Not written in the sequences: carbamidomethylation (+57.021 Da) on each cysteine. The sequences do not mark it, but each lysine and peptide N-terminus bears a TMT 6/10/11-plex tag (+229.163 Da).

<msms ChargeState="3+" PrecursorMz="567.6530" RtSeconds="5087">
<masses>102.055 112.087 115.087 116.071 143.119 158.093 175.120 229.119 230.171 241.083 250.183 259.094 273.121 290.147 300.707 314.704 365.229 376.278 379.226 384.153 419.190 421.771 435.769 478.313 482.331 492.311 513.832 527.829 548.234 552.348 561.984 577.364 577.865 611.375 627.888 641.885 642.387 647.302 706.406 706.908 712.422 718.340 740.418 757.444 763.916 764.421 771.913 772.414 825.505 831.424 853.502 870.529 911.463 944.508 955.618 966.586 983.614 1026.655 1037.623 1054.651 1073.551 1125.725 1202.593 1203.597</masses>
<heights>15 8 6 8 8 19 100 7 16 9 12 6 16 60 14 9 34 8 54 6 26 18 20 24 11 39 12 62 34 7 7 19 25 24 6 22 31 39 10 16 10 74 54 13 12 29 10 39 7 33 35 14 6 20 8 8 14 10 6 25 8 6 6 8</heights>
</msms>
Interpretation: LREELLAVEEDR
How sure: very high
Modifications: only the fixed ones
Theoretical neutral mass: 1699.9308 Da
Precursor mass error: +3.8 ppm
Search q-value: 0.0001
Protein: Antitoxin (Dhaf_2330, B8FTC7)
Protein positions: 54-65
Species: Desulfitobacterium hafniense
Neutral mass: 1699.937 Da
Residues whose order the peaks leave open: L1-R2
Interpreted peaks: 102.055 is imm. E; 112.087 is imm. R-NH3; 158.093 is y1-NH3; 175.120 is y1; 229.119 is int VE; 230.171 is whole tag; 241.083 is int EE-H2O; 250.183 is b2++; 259.094 is int EE; 273.121 is y2-NH3; 290.147 is y2; 314.704 is b3++; 379.226 is b4++; 419.190 is y3; 435.769 is b5++; 482.331 is b2-NH3; 492.311 is b6++; 527.829 is b7++; 548.234 is y4; 577.364 is b8++; 577.865 is b8++ M+1; 611.375 is b3-NH3; 641.885 is b9++; 642.387 is b9++ M+1; 647.302 is y5; 706.406 is b10++; 706.908 is b10++ M+1; 718.340 is y6; 740.418 is b4-NH3; 757.444 is b4; 763.916 is b11++; 831.424 is y7; 853.502 is b5-NH3; 870.529 is b5; 944.508 is y8; 955.618 is a6; 966.586 is b6-NH3; 983.614 is b6; 1026.655 is a7; 1037.623 is b7-NH3; 1054.651 is b7; 1073.551 is y9; 1202.593 is y10; 1203.597 is y10 M+1

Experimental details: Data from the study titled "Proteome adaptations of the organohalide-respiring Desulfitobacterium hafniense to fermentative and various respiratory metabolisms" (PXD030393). Sample: Desulfitobacterium hafniense DCB-2. Experimental condition: strain: DCB-2; material: cells; extract: OFF-Gel peptide fraction; fraction: 01. Proteins were subjected to digestion with trypsin. Fragmentation was carried out by HCD, with Orbitrap Fusion Lumos as the instrument.